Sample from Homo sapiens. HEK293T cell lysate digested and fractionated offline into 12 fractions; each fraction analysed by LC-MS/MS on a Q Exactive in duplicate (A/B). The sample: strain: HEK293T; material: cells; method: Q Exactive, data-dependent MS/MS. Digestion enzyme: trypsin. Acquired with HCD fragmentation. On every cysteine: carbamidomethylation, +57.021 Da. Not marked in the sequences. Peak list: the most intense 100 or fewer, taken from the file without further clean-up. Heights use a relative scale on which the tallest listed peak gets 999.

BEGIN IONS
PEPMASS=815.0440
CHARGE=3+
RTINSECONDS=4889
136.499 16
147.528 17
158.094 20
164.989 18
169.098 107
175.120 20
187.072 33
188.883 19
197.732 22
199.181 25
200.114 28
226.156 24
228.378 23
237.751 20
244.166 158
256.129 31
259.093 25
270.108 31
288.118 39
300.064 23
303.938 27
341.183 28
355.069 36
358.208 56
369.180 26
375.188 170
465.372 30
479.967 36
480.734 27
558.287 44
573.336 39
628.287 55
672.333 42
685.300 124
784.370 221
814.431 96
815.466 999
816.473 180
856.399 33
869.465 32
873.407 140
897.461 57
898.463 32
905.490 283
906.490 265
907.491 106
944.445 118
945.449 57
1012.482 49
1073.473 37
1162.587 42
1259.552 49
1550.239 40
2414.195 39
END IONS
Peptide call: (+43.01)-RAQGGDGVLDATGEEANSNAENPK (confidence 0.99)
Monoisotopic mass: 2442.1007 Da
Matched intensity: 33%
From protein: Putative ATP-dependent RNA helicase DHX57 (DHX57, Q6P158)
Residues: 1188-1211
Species: Homo sapiens
Observed mass: 2442.110 Da
Stretches of unproven order: A2-D6, A11-T12, G13-E15, N17-S18, A20-E21, P23-K24
Assigned peaks:
187.072 int. DA
200.114 b(1)
226.156 y(2)-H2O
244.166 y(2)
259.093 int. EE
270.108 int. DAT-H2O
288.118 int. DAT
341.183 y(3)-NH3
358.208 y(3)
558.287 y(5)
628.287 b(6)
672.333 y(6)
685.300 b(7)
784.370 b(8)
869.465 a(9)
873.407 y(8)
897.461 b(9)
898.463 b(9) isotope
944.445 y(9)
945.449 y(9) isotope
1012.482 b(10)
1259.552 y(12)